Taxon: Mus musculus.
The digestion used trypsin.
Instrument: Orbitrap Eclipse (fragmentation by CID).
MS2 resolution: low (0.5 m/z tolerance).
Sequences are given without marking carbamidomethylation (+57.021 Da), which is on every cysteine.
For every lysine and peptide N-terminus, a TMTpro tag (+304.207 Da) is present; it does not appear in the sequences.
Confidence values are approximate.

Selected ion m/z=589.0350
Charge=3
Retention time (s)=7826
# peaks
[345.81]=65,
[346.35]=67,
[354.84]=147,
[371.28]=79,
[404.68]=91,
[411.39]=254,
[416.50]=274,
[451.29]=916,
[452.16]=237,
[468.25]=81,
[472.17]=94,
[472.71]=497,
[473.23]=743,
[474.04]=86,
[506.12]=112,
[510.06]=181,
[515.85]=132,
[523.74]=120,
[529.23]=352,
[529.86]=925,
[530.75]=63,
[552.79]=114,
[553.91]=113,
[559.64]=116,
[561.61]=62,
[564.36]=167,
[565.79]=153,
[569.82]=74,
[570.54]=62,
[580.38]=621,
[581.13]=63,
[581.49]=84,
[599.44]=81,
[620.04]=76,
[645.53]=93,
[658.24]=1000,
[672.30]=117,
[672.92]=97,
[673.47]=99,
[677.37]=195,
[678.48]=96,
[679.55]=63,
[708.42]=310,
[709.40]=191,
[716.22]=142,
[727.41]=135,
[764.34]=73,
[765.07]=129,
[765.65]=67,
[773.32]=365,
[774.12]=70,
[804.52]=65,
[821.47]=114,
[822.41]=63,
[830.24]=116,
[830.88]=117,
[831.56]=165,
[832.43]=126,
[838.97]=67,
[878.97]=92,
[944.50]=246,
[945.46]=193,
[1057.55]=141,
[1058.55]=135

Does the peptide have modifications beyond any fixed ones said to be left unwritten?
Nope.

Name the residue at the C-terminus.
Residue: lysine (K).

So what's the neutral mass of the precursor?
1764.083 Da, i.e. (m/z − 1.00728) × 3.

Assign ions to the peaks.
y1 +K at 451.29, y2 +E at 580.38, y3 +Q at 708.42, y3++ at 354.84, y4 +L at 821.47, y4++ at 411.39, y5++ +L at 468.25, b3 +VIQ at 645.53, b4 +W at 831.56, b4++ at 416.50, b5 +L at 944.50, b5++ at 473.23, b6++ +L at 529.23, b8++ +QE at 658.24, y4-NH3 at 804.52, y1 M+1 at 452.16, y4 M+1 at 822.41

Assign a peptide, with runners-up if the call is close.
VIQWLLQEK
Est. probability: 99%
Alternatives: -

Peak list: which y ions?
y1, y2, y3, y4 and y5.